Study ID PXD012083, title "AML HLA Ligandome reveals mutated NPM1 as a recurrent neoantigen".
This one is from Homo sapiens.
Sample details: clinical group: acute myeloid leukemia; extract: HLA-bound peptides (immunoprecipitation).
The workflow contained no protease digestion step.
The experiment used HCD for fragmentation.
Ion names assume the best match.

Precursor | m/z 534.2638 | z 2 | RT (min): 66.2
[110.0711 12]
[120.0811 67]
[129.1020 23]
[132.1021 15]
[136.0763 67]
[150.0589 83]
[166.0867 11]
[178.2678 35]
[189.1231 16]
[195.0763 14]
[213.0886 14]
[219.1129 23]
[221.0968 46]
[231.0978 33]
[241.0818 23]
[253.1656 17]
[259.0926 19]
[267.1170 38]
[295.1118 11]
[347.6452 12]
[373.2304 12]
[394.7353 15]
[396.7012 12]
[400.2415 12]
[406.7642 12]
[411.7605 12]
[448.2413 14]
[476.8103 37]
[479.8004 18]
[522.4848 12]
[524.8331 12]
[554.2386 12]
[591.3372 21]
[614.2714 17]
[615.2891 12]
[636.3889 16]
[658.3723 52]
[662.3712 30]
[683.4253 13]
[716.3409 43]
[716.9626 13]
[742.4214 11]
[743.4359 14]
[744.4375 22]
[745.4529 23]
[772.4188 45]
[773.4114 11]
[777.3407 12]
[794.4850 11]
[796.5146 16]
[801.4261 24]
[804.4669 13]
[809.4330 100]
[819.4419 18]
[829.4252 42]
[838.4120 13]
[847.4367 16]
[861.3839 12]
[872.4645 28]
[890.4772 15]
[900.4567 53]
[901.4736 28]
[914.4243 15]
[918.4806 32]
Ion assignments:
- 150.0589: y1
- 221.0968: y2
- 591.3372: y5
- 662.3712: y6
- 809.4330: y7
- 259.0926: b2
- 847.4367: b7
- 918.4806: b8
- 396.7012: y7-NH3^2
- 241.0818: b2-H2O
- 615.2891: b5-H2O
- 716.3409: b6-H2O
- 829.4252: b7-H2O
- 900.4567: b8-H2O
- 231.0978: a2
- 819.4419: a7
- 890.4772: a8
- 219.1129: int(FA)
- 120.0811: imm F
Peptide candidates:
* EEFARTLAM (confidence 0.99)
Modifications: none; Monoisotopic mass: 1066.5117 Da; Error: +1.2 ppm; Explained intensity: 44%; Backbone bonds with an ion: 5 of 8; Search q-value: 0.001; Measured neutral mass: 1066.513 Da